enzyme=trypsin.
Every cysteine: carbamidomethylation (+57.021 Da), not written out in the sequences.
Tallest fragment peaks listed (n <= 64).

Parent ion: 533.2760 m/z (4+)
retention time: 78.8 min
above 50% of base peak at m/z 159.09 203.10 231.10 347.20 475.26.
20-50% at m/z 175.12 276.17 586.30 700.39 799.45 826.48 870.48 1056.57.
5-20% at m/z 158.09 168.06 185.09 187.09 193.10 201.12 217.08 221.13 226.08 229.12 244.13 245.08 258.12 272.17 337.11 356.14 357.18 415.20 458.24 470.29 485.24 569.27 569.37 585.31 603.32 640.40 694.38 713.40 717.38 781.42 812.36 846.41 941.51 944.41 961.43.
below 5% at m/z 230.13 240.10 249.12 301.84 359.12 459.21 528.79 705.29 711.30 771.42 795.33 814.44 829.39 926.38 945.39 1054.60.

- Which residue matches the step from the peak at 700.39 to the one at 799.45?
  With a residue mass of 99.07, valine (V) matches the gap of 99.06.

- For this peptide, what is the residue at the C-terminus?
  R, arginine.

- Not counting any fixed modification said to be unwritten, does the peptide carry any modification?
  No modifications to list.

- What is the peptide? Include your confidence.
  TEIDKIVAWLDENQQATR (high)

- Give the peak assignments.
  y(1)-NH3 at 158.09, W immonium at 159.09, y(1) at 175.12, internal ID-CO at 201.12, a(2) at 203.10, internal DE-CO at 217.08, internal ID at 229.12, internal AW-CO at 230.13, b(2) at 231.10, internal DK at 244.13, internal DE at 245.08, internal AW at 258.12, y(2) at 276.17, y(3) at 347.20, internal DEN at 359.12, y(7)-NH3(2+) at 415.20, y(4)-NH3 at 458.24, b(4) at 459.21, y(4) at 475.26, b(9)(2+) at 528.79, y(5)-H2O at 585.31, y(5)-NH3 at 586.30, y(5) at 603.32, b(6) at 700.39, b(7) at 799.45, y(7)-NH3 at 829.39, y(7) at 846.41, b(8) at 870.48, y(8)-NH3 at 944.41, y(8) at 961.43, b(9) at 1056.57

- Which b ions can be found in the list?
  b2, b4, b6, b7, b8 and b9.